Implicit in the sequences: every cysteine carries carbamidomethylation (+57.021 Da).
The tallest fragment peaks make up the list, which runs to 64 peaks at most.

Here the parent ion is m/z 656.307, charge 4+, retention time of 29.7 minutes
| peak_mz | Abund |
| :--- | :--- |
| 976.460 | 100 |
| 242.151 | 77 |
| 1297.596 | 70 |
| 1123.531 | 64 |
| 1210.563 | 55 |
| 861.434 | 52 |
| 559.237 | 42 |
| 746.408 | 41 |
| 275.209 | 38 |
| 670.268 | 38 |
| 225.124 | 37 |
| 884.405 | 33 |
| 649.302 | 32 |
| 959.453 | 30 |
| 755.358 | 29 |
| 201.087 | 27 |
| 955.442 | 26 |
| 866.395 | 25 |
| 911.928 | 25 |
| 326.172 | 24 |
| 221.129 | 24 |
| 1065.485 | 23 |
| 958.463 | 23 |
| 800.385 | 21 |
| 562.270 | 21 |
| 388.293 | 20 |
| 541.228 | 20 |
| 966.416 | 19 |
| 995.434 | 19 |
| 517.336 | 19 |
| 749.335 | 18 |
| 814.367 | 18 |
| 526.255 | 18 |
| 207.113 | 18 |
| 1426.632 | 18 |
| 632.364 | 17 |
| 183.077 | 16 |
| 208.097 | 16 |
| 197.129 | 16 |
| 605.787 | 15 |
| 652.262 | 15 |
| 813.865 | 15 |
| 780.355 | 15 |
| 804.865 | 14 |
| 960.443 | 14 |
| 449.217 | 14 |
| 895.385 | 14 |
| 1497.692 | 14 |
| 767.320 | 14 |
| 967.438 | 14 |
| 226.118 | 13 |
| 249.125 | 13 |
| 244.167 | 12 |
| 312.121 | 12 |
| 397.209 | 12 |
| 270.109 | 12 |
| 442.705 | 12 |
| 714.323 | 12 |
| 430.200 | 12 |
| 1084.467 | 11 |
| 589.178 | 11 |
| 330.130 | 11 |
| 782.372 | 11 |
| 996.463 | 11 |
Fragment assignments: 183.077 is internal EA-H2O; 197.129 is internal PV; 201.087 is internal EA; 225.124 is b_2-NH3; 242.151 is b_2; 275.209 is y_2; 312.121 is internal EAE-H2O; 326.172 is internal EPV; 330.130 is internal EAE; 388.293 is y_3; 397.209 is internal PVEA; 449.217 is b_8 2+; 517.336 is y_4; 526.255 is internal PVEAE; 562.270 is y_9 2+; 605.787 is y_10 2+; 632.364 is y_5; 649.302 is y_11 2+; 746.408 is y_6; 749.335 is y_13 2+; 782.372 is b_7-H2O; 800.385 is b_7; 804.865 is y_14-H2O 2+; 813.865 is y_14 2+; 814.367 is y_14 2+ isotope; 861.434 is y_7; 911.928 is y_16 2+; 967.438 is y_17-H2O 2+; 976.460 is y_8; 1123.531 is y_9; 1210.563 is y_10; 1297.596 is y_11; 1426.632 is y_12
ID: IQADDKEPVEAESSFDDNDEIKK (confidence 0.99)
Modifications: none; Share of listed intensity explained: 62%; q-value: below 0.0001; Taxon: Gibberella zeae; Measured neutral mass: 2621.199 Da; Residues whose order the peaks leave open: I1-Q2, A3-E7
Probably co-isolated: TFVADSPEYER/2 at m/z 657.30, with 249.125 is b_2; 780.355 is y_6; 895.385 is y_7; 966.416 is y_8; 1065.485 is y_9

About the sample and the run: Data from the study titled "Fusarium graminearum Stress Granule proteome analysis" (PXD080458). Organism(s): Fusarium graminearum. Experimental condition: extract: stress granule-enriched fraction. Cleaved with trypsin. The mass spectrometer used for acquisition was Q Exactive.